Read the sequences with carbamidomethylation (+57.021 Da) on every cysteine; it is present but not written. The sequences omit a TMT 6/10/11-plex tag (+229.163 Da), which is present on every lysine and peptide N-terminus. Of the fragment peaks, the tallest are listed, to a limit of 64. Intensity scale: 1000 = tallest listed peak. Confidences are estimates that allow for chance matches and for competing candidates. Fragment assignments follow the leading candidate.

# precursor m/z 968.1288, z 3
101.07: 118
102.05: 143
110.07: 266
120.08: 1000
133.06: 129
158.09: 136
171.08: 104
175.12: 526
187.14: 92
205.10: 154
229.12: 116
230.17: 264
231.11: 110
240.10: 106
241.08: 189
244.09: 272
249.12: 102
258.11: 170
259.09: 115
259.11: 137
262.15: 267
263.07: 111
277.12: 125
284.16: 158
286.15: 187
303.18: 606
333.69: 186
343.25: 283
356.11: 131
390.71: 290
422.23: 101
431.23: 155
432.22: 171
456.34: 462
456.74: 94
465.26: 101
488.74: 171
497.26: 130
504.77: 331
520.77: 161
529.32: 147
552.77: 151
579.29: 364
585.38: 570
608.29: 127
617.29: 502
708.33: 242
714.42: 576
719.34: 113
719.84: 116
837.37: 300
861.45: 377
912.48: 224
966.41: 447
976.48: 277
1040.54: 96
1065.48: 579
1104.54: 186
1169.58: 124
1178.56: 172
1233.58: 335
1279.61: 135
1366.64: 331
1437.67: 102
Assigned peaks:
- 101.07: imm Q
- 102.05: imm E
- 120.08: imm F
- 158.09: y1-NH3+
- 175.12: y1+
- 205.10: internal FG
- 229.12: internal VE
- 230.17: cleaved tag
- 240.10: internal QE-H2O
- 241.08: internal EE-H2O
- 244.09: internal DQ
- 249.12: internal EF-CO
- 258.11: internal QE
- 259.09: internal EE
- 259.11: internal EF-H2O
- 263.07: internal M[Oxidation]D
- 277.12: internal EF
- 286.15: y2-NH3+
- 303.18: y2+
- 343.25: b1+
- 432.22: y3+
- 456.34: b2+
- 579.29: y4+
- 585.38: b3+
- 708.33: y5+
- 714.42: b4+
- 837.37: y6+
- 861.45: b5+
- 912.48: b6-CH4SO+
- 966.41: y7+
- 976.48: b6+
- 1040.54: b7-CH4SO+
- 1065.48: y8+
- 1104.54: b7+
- 1169.58: b8-CH4SO+
- 1178.56: y9+
- 1233.58: b8+
- 1279.61: y10+
- 1366.64: y11+
- 1437.67: b10+
Suggested sequence: LLEEM[Oxidation]DQEFGVSTLVEEEFEQR
Assignment confidence: 99%
Runners-up: none
Molecular formula: C123[13C]4H197N28[15N]O46S; Calculated monoisotopic mass: 2901.3793 Da; Precursor error: -5.1 ppm; Explained intensity: 73%; Backbone bonds with an ion: 20 of 21; Neutral mass: 2901.365 Da; Residues whose order the peaks leave open: F9-G10

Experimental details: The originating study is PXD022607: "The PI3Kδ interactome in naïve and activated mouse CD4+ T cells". Sample origin: Mus musculus. Conditions of this sample: material: CD4+ T cell blasts; extract: streptavidin affinity purification; mixed: p110δ-AviTag vs control pull-down, unstimulated vs TCR-stimulated. Cleaved with trypsin. Peptides were fragmented with HCD and the spectra were recorded on Q Exactive Plus.